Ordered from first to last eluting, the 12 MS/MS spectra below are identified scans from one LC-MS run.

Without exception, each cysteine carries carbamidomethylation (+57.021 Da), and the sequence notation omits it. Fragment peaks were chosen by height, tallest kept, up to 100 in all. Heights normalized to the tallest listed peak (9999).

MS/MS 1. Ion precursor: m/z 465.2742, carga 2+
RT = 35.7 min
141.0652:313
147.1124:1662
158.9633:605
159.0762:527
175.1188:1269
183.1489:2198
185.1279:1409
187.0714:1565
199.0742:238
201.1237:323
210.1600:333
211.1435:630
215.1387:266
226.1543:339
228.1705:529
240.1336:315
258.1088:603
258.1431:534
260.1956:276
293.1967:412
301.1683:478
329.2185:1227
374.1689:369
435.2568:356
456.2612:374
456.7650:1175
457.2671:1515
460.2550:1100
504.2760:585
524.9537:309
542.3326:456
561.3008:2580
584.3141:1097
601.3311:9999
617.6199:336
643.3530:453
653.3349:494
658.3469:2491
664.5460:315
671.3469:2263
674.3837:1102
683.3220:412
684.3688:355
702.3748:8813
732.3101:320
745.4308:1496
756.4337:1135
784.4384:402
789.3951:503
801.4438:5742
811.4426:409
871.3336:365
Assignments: 175.1188 y1 | 504.2760 y4 | 601.3311 y5 | 301.1683 y5^2 | 702.3748 y6 | 801.4438 y7 | 228.1705 b2 | 329.2185 b3 | 374.1689 y3-17 | 684.3688 y6-18 | 210.1600 b2-18 | 211.1435 b2-17 | 456.7650 precursor-17^2 | 201.1237 internal-VT
Putative IDs:
#1 KVTPISER	near certain, 99%
Calculated mass: 928.5342 Da
Error: -0.4 ppm

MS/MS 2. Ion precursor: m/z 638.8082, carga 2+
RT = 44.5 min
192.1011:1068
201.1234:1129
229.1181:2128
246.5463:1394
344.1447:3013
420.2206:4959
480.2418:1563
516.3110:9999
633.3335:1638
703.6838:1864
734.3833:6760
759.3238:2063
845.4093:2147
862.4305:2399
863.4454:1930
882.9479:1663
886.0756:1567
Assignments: 420.2206 y4 | 633.3335 y6 | 734.3833 y7 | 862.4305 y8 | 229.1181 b2 | 344.1447 b3 | 845.4093 y8-17 | 201.1234 a2
Putative IDs:
#1 LDDAQTNVSGTR	near certain, 99%
Calculated mass: 1275.6055 Da
Error: -2.9 ppm

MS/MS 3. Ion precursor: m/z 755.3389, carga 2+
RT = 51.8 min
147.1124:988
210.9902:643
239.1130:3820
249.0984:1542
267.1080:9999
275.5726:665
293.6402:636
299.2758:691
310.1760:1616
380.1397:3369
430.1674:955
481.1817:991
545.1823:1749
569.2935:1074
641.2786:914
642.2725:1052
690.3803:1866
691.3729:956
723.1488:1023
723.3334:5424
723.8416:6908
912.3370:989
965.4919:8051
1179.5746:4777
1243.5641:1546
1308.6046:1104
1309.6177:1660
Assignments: 147.1124 y1 | 310.1760 y2 | 569.2935 y5 | 965.4919 y9 | 1243.5641 y11 | 267.1080 b2 | 545.1823 b4 | 1179.5746 y11-64 | 1308.6046 y12-64 | 249.0984 b2-18 | 380.1397 b3-18 | 481.1817 b4-64 | 239.1130 a2 | 723.3334 precursor-64^2 | 723.8416 precursor-64^2 isotope | 1309.6177 y12-64 isotope
Putative IDs:
#1 HEMM(+15.99)PAVEASTYK	very likely, 85%
#2 HEM(+15.99)MPAVEASTYK	long shot, 5%
Calculated mass: 1508.6640 Da
Error: -0.5 ppm
Protein's organism: Bdellovibrio bacteriovorus

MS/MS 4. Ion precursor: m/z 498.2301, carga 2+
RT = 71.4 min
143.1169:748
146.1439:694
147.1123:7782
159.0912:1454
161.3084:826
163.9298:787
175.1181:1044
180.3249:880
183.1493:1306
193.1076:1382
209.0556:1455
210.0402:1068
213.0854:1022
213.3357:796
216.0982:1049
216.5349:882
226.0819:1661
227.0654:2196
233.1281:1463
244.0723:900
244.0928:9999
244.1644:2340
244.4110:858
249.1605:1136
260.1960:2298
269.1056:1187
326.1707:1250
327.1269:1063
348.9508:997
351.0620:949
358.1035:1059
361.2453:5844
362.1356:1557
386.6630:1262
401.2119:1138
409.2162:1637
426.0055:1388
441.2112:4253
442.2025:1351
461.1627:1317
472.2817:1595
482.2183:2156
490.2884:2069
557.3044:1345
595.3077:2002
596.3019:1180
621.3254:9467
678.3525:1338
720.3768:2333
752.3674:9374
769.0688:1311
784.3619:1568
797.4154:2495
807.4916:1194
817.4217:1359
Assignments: 147.1123 y1 | 260.1960 y2 | 361.2453 y3 | 490.2884 y4 | 621.3254 y5 | 752.3674 y6 | 244.0928 b2 | 472.2817 y4-18 | 226.0819 b2-18 | 227.0654 b2-17 | 358.1035 b3-17 | 216.0982 a2 | 362.1356 internal-MET
Putative IDs:
#1 DQMMETLK	near certain, 99%
Calculated mass: 994.4464 Da
Error: -0.7 ppm
Protein's organism: Bdellovibrio bacteriovorus

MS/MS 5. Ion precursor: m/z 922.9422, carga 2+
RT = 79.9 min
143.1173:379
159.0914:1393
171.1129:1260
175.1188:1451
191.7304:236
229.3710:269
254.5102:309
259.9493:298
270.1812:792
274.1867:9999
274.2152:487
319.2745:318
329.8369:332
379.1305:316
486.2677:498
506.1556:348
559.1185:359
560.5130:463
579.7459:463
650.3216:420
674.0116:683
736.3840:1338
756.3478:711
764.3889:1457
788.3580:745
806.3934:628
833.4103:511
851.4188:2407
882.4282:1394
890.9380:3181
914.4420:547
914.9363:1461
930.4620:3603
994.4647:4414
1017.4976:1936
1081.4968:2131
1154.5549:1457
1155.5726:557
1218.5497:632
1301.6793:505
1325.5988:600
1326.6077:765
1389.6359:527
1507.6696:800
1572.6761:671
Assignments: 175.1188 y1 | 274.1867 y2 | 486.2677 y4 | 994.4647 y8 | 1081.4968 y9 | 1218.5497 y10 | 1389.6359 y12 | 788.3580 y13^2 | 171.1129 b2 | 270.1812 b3 | 764.3889 b7 | 851.4188 b8 | 1017.4976 y9-64 | 1154.5549 y10-64 | 833.4103 b8-18 | 930.4620 b9-18 | 143.1173 a2 | 736.3840 a7 | 890.9380 precursor-64^2 | 159.0914 imm(W)
Putative IDs:
#1 VAVWGNHSPTM(+15.99)YPDVR	near certain, 99%
Calculated mass: 1843.8676 Da
Error: +1.2 ppm
Protein's organism: Bdellovibrio bacteriovorus

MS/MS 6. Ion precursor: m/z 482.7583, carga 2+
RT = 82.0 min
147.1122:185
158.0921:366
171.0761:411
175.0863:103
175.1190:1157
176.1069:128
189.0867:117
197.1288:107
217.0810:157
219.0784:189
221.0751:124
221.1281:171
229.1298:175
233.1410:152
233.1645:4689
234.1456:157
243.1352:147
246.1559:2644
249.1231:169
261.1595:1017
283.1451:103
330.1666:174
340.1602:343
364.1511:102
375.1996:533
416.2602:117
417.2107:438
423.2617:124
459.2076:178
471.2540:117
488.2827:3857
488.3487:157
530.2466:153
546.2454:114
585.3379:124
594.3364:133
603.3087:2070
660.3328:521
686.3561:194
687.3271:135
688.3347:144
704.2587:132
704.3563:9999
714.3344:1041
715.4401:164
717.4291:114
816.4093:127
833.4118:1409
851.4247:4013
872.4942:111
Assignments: 175.1190 y1 | 246.1559 y2 | 375.1996 y3 | 488.2827 y4 | 603.3087 y5 | 704.3563 y6 | 851.4247 y7 | 261.1595 b2 | 158.0921 y1-17 | 229.1298 y2-17 | 471.2540 y4-17 | 687.3271 y6-17 | 833.4118 y7-18 | 417.2107 y7-18^2 | 233.1645 a2 | 189.0867 internal-TD-28 | 217.0810 internal-TD | 221.1281 internal-FT-28 | 243.1352 internal-LE | 249.1231 internal-FT | 330.1666 internal-TDL | 364.1511 internal-FTD | 459.2076 internal-TDLE
Putative IDs:
#1 IFTDLEAR	near certain, 99%
Calculated mass: 963.5025 Da
Error: -0.5 ppm
Protein's organism: Bdellovibrio bacteriovorus

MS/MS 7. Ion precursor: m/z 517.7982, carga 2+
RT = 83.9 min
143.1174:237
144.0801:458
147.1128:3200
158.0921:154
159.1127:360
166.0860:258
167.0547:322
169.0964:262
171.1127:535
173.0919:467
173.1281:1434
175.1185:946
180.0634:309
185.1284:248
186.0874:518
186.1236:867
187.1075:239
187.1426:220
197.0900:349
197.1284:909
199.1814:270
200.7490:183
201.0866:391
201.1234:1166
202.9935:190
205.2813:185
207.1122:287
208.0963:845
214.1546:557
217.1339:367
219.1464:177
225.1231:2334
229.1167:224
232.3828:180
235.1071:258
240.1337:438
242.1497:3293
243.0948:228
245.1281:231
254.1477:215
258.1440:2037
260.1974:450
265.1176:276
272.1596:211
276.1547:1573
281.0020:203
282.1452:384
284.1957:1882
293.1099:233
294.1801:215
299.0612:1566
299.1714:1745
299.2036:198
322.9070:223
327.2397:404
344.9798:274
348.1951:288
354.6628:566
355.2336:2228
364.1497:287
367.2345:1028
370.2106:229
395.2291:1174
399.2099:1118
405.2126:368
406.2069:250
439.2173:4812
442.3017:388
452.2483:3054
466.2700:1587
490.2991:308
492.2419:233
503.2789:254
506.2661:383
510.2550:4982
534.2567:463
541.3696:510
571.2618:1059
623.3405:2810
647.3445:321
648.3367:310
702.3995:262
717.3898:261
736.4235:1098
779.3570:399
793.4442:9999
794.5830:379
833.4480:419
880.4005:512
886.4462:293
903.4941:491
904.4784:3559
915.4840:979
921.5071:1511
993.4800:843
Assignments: 147.1128 y1 | 276.1547 y2 | 439.2173 y3 | 510.2550 y4 | 623.3405 y5 | 736.4235 y6 | 793.4442 y7 | 921.5071 y8 | 242.1497 b2 | 299.1714 b3 | 258.1440 y2-18 | 492.2419 y4-18 | 903.4941 y8-18 | 904.4784 y8-17 | 452.2483 y8-18^2 | 225.1231 b2-17 | 282.1452 b3-17 | 395.2291 b4-17 | 214.1546 a2 | 143.1174 internal-GL-28 | 158.0921 internal-QG-28 | 171.1127 internal-GL | 185.1284 internal-LA | 186.0874 internal-QG | 207.1122 internal-AY-28 | 235.1071 internal-AY | 284.1957 internal-GLL | 355.2336 internal-GLLA | 364.1497 internal-AYE
Putative IDs:
#1 IQGLLAYEK	near certain, 99%
Calculated mass: 1033.5808 Da
Error: +1.0 ppm
Protein's organism: Bdellovibrio bacteriovorus

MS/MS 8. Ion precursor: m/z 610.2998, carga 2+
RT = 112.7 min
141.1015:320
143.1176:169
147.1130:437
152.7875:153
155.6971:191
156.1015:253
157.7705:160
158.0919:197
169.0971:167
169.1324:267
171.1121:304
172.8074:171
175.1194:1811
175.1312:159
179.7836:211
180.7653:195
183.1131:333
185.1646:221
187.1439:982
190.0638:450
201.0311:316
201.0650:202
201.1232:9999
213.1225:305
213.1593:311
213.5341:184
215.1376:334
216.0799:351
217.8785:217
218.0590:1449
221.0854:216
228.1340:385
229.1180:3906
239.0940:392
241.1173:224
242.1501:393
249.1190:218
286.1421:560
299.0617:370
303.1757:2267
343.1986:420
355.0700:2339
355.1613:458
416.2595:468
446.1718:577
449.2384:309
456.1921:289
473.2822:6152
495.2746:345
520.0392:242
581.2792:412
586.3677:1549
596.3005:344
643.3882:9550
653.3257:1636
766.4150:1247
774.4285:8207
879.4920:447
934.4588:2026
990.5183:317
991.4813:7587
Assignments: 175.1194 y1 | 303.1757 y3 | 416.2595 y4 | 473.2822 y5 | 586.3677 y6 | 643.3882 y7 | 774.4285 y8 | 934.4588 y9 | 991.4813 y10 | 229.1180 b2 | 286.1421 b3 | 446.1718 b4 | 158.0919 y1-17 | 201.1232 a2 | 143.1176 internal-LG-28 | 171.1121 internal-LG | 190.0638 internal-GC-28 | 218.0590 internal-GC | 228.1340 internal-GIG | 242.1501 internal-LGA
Putative IDs:
#1 DLGCMGIGLGAR	near certain, 99%
Calculated mass: 1218.5849 Da
Error: +0.1 ppm
Protein's organism: Bdellovibrio bacteriovorus

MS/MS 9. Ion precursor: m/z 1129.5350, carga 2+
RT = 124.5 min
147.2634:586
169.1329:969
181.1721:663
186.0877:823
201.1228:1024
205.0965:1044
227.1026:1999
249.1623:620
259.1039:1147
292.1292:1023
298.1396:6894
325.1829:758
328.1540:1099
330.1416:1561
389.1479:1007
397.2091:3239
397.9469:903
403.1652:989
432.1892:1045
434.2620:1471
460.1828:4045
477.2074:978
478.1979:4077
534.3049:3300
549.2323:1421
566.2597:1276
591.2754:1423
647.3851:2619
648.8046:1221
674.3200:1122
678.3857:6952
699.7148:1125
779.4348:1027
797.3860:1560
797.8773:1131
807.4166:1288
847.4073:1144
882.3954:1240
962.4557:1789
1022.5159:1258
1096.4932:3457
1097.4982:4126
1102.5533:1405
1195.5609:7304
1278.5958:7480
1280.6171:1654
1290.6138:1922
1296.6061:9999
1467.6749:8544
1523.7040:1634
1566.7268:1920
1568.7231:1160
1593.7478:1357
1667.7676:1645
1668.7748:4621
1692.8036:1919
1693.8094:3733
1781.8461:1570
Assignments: 434.2620 y4 | 678.3857 y6 | 779.4348 y7 | 1022.5159 y9 | 1467.6749 y14 | 1566.7268 y15 | 1667.7676 y16 | 478.1979 b5 | 591.2754 b6 | 389.1479 b4-18 | 460.1828 b5-18 | 674.3200 b7-18 | 292.1292 a3
Putative IDs:
#1 DFGSAITVGSDGEENTPFTSVK	very likely, 90%
Calculated mass: 2257.0386 Da
Error: +7.4 ppm
Protein's organism: Bdellovibrio bacteriovorus
Probably mixed in: PVSLHLCCEVTPEAVFGSNAA (2+, m/z 1129.53): 534.3049 b5 | 566.2597 y6 | 647.3851 b6 | 807.4166 b7 | 962.4557 y10 | 1096.4932 b9 | 1195.5609 b10 | 1296.6061 b11 | 1593.7478 b14 | 1692.8036 b15

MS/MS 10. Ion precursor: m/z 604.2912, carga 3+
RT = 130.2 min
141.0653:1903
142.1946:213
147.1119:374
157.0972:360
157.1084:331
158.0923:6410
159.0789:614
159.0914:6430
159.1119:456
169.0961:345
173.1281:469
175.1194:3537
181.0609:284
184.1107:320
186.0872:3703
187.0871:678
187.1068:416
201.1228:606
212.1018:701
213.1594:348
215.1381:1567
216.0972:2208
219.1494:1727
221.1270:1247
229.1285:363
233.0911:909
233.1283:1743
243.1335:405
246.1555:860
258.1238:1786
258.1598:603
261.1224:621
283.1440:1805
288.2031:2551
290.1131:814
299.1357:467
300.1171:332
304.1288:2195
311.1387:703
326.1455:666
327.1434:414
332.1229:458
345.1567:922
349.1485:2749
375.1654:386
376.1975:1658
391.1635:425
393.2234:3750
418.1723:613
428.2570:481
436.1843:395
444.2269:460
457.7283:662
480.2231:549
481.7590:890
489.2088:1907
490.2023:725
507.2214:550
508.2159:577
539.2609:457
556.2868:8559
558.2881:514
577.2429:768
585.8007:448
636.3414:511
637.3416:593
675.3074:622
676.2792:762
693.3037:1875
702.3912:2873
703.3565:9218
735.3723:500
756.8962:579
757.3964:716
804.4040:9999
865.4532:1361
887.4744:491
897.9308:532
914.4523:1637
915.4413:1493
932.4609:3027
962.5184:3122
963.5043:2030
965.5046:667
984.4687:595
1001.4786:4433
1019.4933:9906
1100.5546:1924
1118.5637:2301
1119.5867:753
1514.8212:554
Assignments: 175.1194 y1 | 246.1555 y2 | 393.2234 y3 | 556.2868 y4 | 703.3565 y5 | 804.4040 y6 | 932.4609 y7 | 1019.4933 y8 | 1118.5637 y9 | 186.0872 b2 | 349.1485 b3 | 436.1843 b4 | 507.2214 b5 | 693.3037 b6 | 157.1084 y1-18 | 229.1285 y2-17 | 376.1975 y3-17 | 539.2609 y4-17 | 914.4523 y7-18 | 915.4413 y7-17 | 457.7283 y7-18^2 | 1001.4786 y8-18 | 1100.5546 y9-18 | 332.1229 b3-17 | 418.1723 b4-18 | 489.2088 b5-18 | 676.2792 b6-17 | 158.0923 a2 | 159.1119 internal-VS-28 | 169.0961 internal-VS-18 | 187.1068 internal-VS | 216.0972 internal-SQ | 258.1238 internal-AW | 283.1440 internal-FY-28 | 311.1387 internal-FY | 327.1434 internal-SAW-18 | 345.1567 internal-SAW | 444.2269 internal-SAWV | 508.2159 internal-YSAW | 159.0914 imm(W)
Putative IDs:
#1 NAYSAWVSQTFYFAR	near certain, 99%
Calculated mass: 1809.8475 Da
Error: +2.4 ppm
Protein's organism: Bdellovibrio bacteriovorus

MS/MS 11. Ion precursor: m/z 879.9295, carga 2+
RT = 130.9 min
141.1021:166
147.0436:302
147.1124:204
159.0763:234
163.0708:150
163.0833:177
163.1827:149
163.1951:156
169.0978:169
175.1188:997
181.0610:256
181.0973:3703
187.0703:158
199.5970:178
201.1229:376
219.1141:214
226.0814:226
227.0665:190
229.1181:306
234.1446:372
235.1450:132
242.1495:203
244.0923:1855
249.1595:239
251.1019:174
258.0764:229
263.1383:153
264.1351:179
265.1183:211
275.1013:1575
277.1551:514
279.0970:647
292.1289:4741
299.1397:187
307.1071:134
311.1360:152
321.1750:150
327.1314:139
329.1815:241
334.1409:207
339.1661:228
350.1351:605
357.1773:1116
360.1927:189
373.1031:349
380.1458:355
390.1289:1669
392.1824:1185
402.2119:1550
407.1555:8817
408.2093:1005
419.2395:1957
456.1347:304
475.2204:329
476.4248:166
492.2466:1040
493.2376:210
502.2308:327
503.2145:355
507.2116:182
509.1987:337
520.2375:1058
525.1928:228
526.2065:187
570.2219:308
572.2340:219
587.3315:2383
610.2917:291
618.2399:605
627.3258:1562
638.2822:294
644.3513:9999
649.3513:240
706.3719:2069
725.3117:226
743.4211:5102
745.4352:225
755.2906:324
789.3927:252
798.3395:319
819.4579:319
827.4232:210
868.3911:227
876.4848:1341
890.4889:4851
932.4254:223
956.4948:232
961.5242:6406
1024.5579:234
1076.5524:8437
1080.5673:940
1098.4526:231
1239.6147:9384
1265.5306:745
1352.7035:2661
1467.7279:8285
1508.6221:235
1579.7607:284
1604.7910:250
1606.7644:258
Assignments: 175.1188 y1 | 419.2395 y3 | 587.3315 y5 | 644.3513 y6 | 743.4211 y7 | 890.4889 y8 | 961.5242 y9 | 1076.5524 y10 | 1239.6147 y11 | 1352.7035 y12 | 1467.7279 y13 | 292.1289 b2 | 407.1555 b3 | 520.2375 b4 | 402.2119 y3-17 | 627.3258 y6-17 | 789.3927 y14-18^2 | 275.1013 b2-17 | 390.1289 b3-17 | 502.2308 b4-18 | 503.2145 b4-17 | 264.1351 a2 | 492.2466 a4 | 141.1021 internal-PA-28 | 159.0763 internal-DA-28 | 169.0978 internal-PA | 187.0703 internal-DA | 201.1229 internal-DL-28 | 219.1141 internal-AF | 229.1181 internal-DL | 244.0923 internal-QD | 249.1595 internal-LY-28 | 251.1019 internal-YD-28 | 277.1551 internal-LY | 279.0970 internal-YD | 334.1409 internal-DAF | 350.1351 internal-YDA | 357.1773 internal-QDL | 392.1824 internal-DLY | 507.2116 internal-DLYD
Putative IDs:
#1 YQDLYDAFVGPAPFR	near certain, 99%
Calculated mass: 1757.8413 Da
Error: +1.8 ppm
Protein's organism: Bdellovibrio bacteriovorus

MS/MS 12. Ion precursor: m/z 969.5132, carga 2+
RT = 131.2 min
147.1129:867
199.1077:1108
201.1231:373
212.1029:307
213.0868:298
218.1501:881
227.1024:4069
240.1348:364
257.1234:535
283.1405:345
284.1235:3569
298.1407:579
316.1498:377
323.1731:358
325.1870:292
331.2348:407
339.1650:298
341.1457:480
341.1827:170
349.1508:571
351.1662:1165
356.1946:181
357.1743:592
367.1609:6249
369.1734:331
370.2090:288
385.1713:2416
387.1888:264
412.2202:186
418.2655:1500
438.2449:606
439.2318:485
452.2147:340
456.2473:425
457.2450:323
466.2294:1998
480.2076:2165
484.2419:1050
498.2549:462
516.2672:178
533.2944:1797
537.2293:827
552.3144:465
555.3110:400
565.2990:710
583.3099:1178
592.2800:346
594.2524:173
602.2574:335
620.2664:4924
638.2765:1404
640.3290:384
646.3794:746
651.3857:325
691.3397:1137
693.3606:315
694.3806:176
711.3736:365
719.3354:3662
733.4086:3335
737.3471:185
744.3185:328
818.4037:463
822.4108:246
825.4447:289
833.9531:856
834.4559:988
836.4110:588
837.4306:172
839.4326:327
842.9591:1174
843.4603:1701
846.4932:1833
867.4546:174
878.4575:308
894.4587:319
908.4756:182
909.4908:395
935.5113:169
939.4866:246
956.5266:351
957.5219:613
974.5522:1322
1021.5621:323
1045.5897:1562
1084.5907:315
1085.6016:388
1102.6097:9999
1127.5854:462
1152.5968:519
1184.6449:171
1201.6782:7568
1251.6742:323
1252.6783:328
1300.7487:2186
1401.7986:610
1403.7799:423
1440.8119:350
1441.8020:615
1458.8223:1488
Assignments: 147.1129 y1 | 218.1501 y2 | 331.2348 y3 | 418.2655 y4 | 533.2944 y5 | 646.3794 y6 | 733.4086 y7 | 846.4932 y8 | 974.5522 y9 | 1045.5897 y10 | 1102.6097 y11 | 1201.6782 y12 | 1300.7487 y13 | 1401.7986 y14 | 1458.8223 y15 | 842.9591 y17^2 | 351.1662 b4 | 480.2076 b5 | 537.2293 b6 | 638.2765 b7 | 737.3471 b8 | 836.4110 b9 | 201.1231 y2-17 | 516.2672 y5-17 | 957.5219 y9-17 | 1084.5907 y11-18 | 1184.6449 y12-17 | 1440.8119 y15-18 | 1441.8020 y15-17 | 833.9531 y17-18^2 | 620.2664 b7-18 | 719.3354 b8-18 | 818.4037 b9-18 | 323.1731 a4 | 452.2147 a5 | 199.1077 internal-PE-28 | 227.1024 internal-PE | 240.1348 internal-AAP | 257.1234 internal-GAQ | 284.1235 internal-PEG | 298.1407 internal-APE | 316.1498 internal-SID | 356.1946 internal-VGAQ | 370.2090 internal-GAQI | 385.1713 internal-PEGT | 387.1888 internal-EGTV | 484.2419 internal-PEGTV | 583.3099 internal-PEGTVV | 834.4559 y17-18^2 isotope | 843.4603 y17^2 isotope | 1085.6016 y11-18 isotope
Putative IDs:
#1 (-17.03)-QAAPEGTVVGAQISIDSLAK	near certain, 99%
Calculated mass: 1937.0106 Da
Error: +0.7 ppm
Protein's organism: Bdellovibrio bacteriovorus

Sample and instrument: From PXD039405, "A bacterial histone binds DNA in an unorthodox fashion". Whole cell extracts or sucrose-gradient fractions digested with LysC/trypsin (iST PreOmics kit); nano-LC C18 with DMSO/formic acid gradients; data-dependent positive mode on Q Exactive (HCD) or LTQ Orbitrap Velos (CID); MaxQuant label-free quantification. The sample: organism: Bdellovibrio bacteriovorus; material: cells; extract: whole cell extract; method: Q Exactive, HCD, 120 min gradient. Protease for the digest: trypsin. For these spectra the fragmentation method was HCD.